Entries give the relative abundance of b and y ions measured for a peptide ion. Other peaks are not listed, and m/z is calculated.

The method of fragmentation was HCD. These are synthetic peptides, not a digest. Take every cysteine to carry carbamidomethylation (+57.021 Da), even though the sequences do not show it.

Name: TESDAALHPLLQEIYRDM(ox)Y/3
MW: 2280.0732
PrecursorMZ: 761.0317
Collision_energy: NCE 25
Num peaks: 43
182.081 24 y(1)
231.098 837 b(2)
318.130 68 b(3)
329.117 11 y(2)
382.158 4 y(5)++
413.190 9 b(8)++
433.157 39 b(4)
438.700 14 y(6)++
444.144 12 y(3)
504.194 22 b(5)
518.259 12 b(10)++
574.801 14 b(11)++
575.231 14 b(6)
600.245 57 y(4)
623.792 8 y(9)++
638.830 23 b(12)++
688.315 12 b(7)
703.352 31 b(13)++
728.861 75 y(11)++
759.894 5 b(14)++
763.308 176 y(5)
797.390 111 y(12)++
825.374 45 b(8)
853.932 43 y(13)++
876.392 107 y(6)
889.451 105 y(14)++
924.969 143 y(15)++
976.989 8 b(17)++
982.483 130 y(16)++
1005.435 120 y(7)
1025.999 999 y(17)++
1035.510 25 b(10)
1050.507 21 b(18)++
1090.520 43 y(18)++
1133.493 61 y(8)
1148.595 36 b(11)
1246.577 39 y(9)
1276.653 12 b(12)
1359.661 12 y(10)
1405.696 16 b(13)
1456.714 183 y(11)
1593.773 21 y(12)
1706.857 2 y(13)

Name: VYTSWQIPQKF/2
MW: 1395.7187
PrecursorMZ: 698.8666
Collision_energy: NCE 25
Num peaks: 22
166.086 14 y(1)
263.139 263 b(2)
294.181 169 y(2)
364.187 85 b(3)
422.240 25 y(3)
451.219 19 b(4)
473.761 23 y(7)++
517.277 7 y(8)++
519.293 999 y(4)
567.801 50 y(9)++
632.377 136 y(5)
637.298 25 b(5)
649.332 35 y(10)++
760.435 87 y(6)
765.357 85 b(6)
878.441 157 b(7)
946.515 123 y(7)
975.493 6 b(8)
1033.547 181 y(8)
1103.552 23 b(9)
1134.594 420 y(9)
1297.658 34 y(10)

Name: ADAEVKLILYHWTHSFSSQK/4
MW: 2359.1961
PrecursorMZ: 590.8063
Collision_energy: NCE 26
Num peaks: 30
147.113 212 y(1)
187.071 315 b(2)
258.108 79 b(3)
387.151 46 b(4)
449.235 175 y(4)
469.886 68 y(11)+++
507.581 75 y(12)+++
545.276 51 y(13)+++
554.265 208 y(9)++
588.974 144 b(15)+++
596.304 208 y(5)
622.794 277 y(10)++
625.669 89 y(15)+++
637.997 62 b(16)+++
658.691 285 y(16)+++
667.007 68 b(17)+++
683.336 263 y(6)
696.018 182 b(18)+++
701.706 263 y(17)+++
704.326 254 y(11)++
720.388 76 b(12)++
725.385 999 y(18)+++
727.398 205 b(7)
760.868 265 y(12)++
763.727 619 y(19)+++
817.410 160 y(13)++
840.483 173 b(8)
873.952 173 y(14)++
921.442 74 y(8)
953.567 78 b(9)

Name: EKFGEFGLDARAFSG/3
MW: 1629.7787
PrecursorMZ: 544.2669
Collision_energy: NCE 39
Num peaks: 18
163.071 311 y(2)
258.145 85 b(2)
310.140 28 y(3)
381.177 15 y(4)
398.187 20 b(7)++
405.213 104 b(3)
462.235 91 b(4)
537.278 101 y(5)
591.277 70 b(5)
608.315 756 y(6)
625.812 15 b(11)++
661.330 15 b(12)++
723.342 999 y(7)
795.367 51 b(7)
836.426 89 y(8)
893.448 155 y(9)
1023.478 10 b(9)
1040.516 19 y(10)